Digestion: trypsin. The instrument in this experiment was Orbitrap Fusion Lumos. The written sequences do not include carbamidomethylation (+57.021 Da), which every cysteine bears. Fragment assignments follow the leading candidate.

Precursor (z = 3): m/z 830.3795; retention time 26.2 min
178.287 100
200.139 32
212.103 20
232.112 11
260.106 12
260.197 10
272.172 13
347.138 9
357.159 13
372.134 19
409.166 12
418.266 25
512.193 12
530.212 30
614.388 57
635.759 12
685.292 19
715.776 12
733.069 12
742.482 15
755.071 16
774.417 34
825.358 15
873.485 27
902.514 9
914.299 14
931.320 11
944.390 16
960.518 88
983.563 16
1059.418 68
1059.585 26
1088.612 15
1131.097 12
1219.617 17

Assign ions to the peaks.
260.197 [y2]; 418.266 [y4]; 614.388 [y6]; 774.417 [y7]; 873.485 [y8]; 960.518 [y9]; 1059.585 [y10]; 1219.617 [y11]; 685.292 [b5]; 944.390 [b7]; 1059.418 [b8]; 530.212 [b8^2+]; 635.759 [b10^2+]; 715.776 [b11^2+]; 212.103 [internal PN]; 232.112 [internal CV-28]; 260.106 [internal CV]; 347.138 [internal CVS]; 357.159 [internal VCP]; 372.134 [internal PNC]; 512.193 [internal HCVD]

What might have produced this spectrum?
KQCMHCVDPNCVSVCPVSALK [99%]

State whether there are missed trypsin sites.
The enzyme failed to cut after K1, giving a count of 1.

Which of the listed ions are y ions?
y2, y4, y6, y7, y8, y9, y10 and y11.

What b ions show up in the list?
b5, b7, b8, b10 and b11.

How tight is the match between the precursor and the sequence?
Computed m/z 830.3791, giving +0.5 ppm error.